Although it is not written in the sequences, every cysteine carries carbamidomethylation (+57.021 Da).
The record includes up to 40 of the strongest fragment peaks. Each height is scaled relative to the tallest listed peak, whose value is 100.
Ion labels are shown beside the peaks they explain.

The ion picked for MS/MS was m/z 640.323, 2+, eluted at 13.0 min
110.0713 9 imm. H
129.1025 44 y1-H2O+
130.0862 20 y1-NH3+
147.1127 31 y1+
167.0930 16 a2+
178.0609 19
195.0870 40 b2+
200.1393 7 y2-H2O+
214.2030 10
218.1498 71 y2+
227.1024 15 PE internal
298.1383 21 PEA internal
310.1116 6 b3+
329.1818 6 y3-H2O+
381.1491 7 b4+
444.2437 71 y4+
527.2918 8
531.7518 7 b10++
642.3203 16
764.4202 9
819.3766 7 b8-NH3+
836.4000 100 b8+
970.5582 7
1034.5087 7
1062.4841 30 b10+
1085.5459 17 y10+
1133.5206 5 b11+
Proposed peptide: GHDAIRADPEAK
Estimated confidence: 0.99
Not ruled out: none in contention
PTMs: none
Protein match: Large ribosomal subunit protein uL18 (DPMN_151457, A0A9D4J6Z2)
Position in protein: 243-254
Organism: Dreissena polymorpha

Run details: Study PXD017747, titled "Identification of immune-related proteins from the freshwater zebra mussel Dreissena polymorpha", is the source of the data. Sample from Dreissena polymorpha. Cleaved with trypsin. Acquisition was done on Q Exactive HF.